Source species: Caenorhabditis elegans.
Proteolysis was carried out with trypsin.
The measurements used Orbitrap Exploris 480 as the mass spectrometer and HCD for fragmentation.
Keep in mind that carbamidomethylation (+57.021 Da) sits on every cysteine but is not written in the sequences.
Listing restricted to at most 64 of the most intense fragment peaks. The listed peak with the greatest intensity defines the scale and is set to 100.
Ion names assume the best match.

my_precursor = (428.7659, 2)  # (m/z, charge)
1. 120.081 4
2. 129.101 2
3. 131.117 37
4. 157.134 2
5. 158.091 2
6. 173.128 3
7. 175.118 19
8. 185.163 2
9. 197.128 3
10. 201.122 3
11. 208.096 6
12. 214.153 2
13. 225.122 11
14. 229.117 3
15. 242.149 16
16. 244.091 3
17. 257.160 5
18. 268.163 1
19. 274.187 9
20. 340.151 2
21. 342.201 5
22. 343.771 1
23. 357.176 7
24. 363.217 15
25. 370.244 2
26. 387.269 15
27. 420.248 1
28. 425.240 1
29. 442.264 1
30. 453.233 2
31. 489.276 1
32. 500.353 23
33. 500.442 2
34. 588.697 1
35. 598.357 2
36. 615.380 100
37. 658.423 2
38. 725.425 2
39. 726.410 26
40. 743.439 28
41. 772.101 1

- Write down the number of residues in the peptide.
  A total of 7 residues.

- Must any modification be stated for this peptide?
  No, nothing to report.

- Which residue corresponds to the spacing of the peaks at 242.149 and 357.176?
  Measured gap 115.027 versus residue mass 115.027: a match to aspartate (D).

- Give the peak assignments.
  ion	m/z
y1 +R	175.12
y2 +V	274.19
y3 +L	387.27
y4 +I	500.35
y5 +D	615.38
y6 +Q	743.44
b2 +LQ	242.15
b3 +D	357.18
y1-NH3	158.09
y2-NH3	257.16
y3-NH3	370.24
y5-NH3	598.36
y6-H2O	725.43
y6-NH3	726.41
y6-H2O²⁺	363.22
b2-NH3	225.12
b3-NH3	340.15
b4-NH3	453.23
a2	214.15
precursor-NH3²⁺	420.25
int. DI-CO	201.12
int. DI	229.12
int. QD	244.09
int. DIL	342.20

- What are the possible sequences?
  LQDILVR, confident

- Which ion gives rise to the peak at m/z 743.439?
  The annotation at m/z 743.439 is y6, which stands for the last 6 residues (QDILVR), charge 1+.

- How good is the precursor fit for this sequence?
  The calculated m/z comes out at 428.7662, for an error of -0.6 ppm.